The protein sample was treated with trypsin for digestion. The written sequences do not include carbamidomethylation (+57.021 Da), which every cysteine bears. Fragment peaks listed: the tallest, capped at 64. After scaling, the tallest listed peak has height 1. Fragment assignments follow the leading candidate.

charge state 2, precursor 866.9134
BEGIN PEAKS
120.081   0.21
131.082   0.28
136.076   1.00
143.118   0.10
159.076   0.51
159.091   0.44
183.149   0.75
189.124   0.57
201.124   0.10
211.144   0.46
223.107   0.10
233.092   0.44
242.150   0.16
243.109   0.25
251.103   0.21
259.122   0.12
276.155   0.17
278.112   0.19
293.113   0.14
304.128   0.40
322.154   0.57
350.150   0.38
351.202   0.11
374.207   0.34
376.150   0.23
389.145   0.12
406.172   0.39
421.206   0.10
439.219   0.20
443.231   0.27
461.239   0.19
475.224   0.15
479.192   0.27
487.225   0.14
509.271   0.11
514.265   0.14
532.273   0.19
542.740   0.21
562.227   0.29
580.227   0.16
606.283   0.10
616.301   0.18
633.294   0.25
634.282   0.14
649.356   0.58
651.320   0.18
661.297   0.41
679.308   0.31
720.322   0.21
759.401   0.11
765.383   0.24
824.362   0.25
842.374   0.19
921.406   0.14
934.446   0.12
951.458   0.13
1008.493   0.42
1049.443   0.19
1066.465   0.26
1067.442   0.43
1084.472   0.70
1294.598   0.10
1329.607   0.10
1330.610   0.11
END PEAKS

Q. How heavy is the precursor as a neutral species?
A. From (m/z − 1.00728) × 2 we get 1731.812 Da.

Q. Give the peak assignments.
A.
131.082	internal SA-CO
136.076	imm(Y)
159.076	internal SA
159.091	imm(W)
183.149	internal PI-CO
189.124	y2
201.124	internal TV
211.144	internal PI
223.107	internal YS-CO
233.092	internal YS-H2O
243.109	internal NQ
251.103	internal YS
276.155	y3
278.112	internal YN
293.113	internal YE
322.154	a2
350.150	b2
374.207	internal PIY
406.172	internal YNQ
421.206	y4-H2O
439.219	y4
461.239	internal PIYS
479.192	b3
532.273	internal PIYSA
562.227	b4-H2O
649.356	y6
661.297	b5-H2O
679.308	b5
759.401	y7-H2O
824.362	b6-H2O
842.374	b6
1066.465	b8-H2O
1067.442	b8-NH3
1084.472	b8
1294.598	b10

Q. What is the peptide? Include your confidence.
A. WYETVYNQPIYSAV
Assignment confidence: near certain
Competing matches: none in contention

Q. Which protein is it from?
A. Uncharacterized protein (SMACR_02671, A0A8S9A356), residues 188 to 201.

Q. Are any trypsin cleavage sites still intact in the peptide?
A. No site was missed.

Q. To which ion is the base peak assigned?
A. The peak at m/z 136.076 is the ion imm(Y), which here means the immonium ion of tyrosine.

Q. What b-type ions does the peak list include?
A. b2, b3, b5, b6, b8 and b10.